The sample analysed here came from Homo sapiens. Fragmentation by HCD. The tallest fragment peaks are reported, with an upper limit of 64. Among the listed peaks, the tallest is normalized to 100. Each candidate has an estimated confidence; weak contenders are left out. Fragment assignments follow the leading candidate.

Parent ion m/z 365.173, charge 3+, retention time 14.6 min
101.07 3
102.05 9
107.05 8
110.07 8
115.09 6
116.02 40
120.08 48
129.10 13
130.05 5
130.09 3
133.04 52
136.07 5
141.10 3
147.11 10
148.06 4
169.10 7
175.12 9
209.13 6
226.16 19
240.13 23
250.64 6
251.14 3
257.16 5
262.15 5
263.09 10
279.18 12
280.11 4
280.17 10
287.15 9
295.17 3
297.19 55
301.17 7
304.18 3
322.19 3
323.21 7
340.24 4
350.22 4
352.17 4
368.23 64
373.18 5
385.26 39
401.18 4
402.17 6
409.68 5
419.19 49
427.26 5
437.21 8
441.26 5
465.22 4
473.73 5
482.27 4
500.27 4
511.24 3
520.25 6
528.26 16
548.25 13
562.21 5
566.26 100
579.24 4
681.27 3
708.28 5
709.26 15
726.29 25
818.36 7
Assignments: imm E 102.05 | imm F 120.08 | y1-H2O 130.05 | imm C(cam) 133.04 | internal PA-CO 141.10 | y1 148.06 | internal PA 169.10 | b2-NH3 209.13 | b2 226.16 | internal PAA 240.13 | y2 263.09 | b3-H2O 279.18 | b3-NH3 280.17 | b3 297.19 | internal FR 304.18 | a4 340.24 | b4-H2O 350.22 | b4 368.23 | y3-H2O 401.18 | y3-NH3 402.17 | y3 419.19 | b8-NH3++ 465.22 | b8++ 473.73 | a5 500.27 | b5-NH3 511.24 | b5 528.26 | y4-H2O 548.25 | y4 566.26 | internal C[Carbamidomethyl]FRD 579.24 | y5-H2O 708.28 | y5-NH3 709.26 | y5 726.29
ID: KPAAC[Carbamidomethyl]FRDE
Certainty: firm
Modified residues: carbamidomethylation on C5
Molecular formula: C46H72N14O15S
Source protein: C-type lectin domain family 4 member M (CLEC4M, Q9H2X3)
Protein positions: 391-399
Species: Homo sapiens